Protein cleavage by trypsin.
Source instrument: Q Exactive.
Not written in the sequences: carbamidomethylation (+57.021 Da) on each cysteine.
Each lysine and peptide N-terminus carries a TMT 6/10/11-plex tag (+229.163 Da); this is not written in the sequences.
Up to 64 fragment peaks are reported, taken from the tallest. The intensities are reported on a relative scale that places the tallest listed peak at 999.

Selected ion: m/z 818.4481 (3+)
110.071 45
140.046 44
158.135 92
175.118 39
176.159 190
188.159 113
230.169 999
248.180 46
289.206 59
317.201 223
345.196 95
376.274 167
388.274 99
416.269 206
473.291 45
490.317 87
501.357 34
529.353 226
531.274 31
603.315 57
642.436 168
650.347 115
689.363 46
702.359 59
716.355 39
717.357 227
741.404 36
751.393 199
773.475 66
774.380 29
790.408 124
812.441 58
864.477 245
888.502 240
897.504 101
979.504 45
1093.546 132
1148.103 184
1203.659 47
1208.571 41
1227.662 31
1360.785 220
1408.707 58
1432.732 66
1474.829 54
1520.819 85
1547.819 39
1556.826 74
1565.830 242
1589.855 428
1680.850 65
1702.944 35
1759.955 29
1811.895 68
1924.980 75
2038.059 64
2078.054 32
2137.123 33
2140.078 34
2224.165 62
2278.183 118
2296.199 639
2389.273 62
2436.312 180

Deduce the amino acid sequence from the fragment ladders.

For the precursor at m/z 818.4481 in charge state 3+, the neutral mass is 2452.322 Da.

Starting from water plus a proton (19.018), the y series reads from the C-terminus:
y1 376.274: +357.256 = K(+229.16)
y2 490.317: +114.043 = N
y3 650.347: +160.030 = C(+57.02)
y4 751.393: +101.046 = T
y5 864.477: +113.084 = L/I
y6 979.504: +115.027 = D
y7 1093.546: +114.042 = N
y8 1208.571: +115.025 = D
y9 1565.830: +357.259 = K(+229.16)
y10 1680.850: +115.020 = D
y11 1811.895: +131.045 = M
y12 1924.980: +113.085 = L/I
y13 2038.059: +113.079 = L/I
y14 2137.123: +99.064 = V
Remaining mass between the last y ion and MH+: 316.21 = S with the terminal +229.16

Here is the b series, read from the N-terminus and starting from a proton (1.007):
b1 317.201: +316.194 = S with the terminal +229.16
b2 416.269: +99.068 = V
b3 529.353: +113.084 = L/I
b4 642.436: +113.083 = L/I
b5 773.475: +131.039 = M
b6 888.502: +115.027 = D
b8 1360.785: +472.283 = a gap that could be D + K(+229.16)
b9 1474.829: +114.044 = N
b10 1589.855: +115.026 = D
b11 1702.944: +113.089 = L/I
b ion 2078.054: +375.110 = unidentified residues
Difference between MH+ less water and the last b ion: 357.27 = K(+229.16)

It matches SVLLMDKDNDITCNK, which is 2452.327 Da by calculation. The mass differences alone cannot distinguish L from I.

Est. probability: 0.99
Assignments:
intact tag	230.169
a1	289.206
b1	317.201
y1	376.274
a2	388.274
b2	416.269
y2-NH3	473.291
y2	490.317
a3	501.357
b3	529.353
b4	642.436
y3	650.347
internal DKDN	702.359
y4	751.393
b5	773.475
parent-H2O+++	812.441
y5	864.477
b6	888.502
y6	979.504
y7	1093.546
y8	1208.571
b8	1360.785
b9	1474.829
y9-H2O	1547.819
y9	1565.830
b10	1589.855
y10	1680.850
b11	1702.944
y11	1811.895
y12	1924.980
y13	2038.059
b14	2078.054
y14	2137.123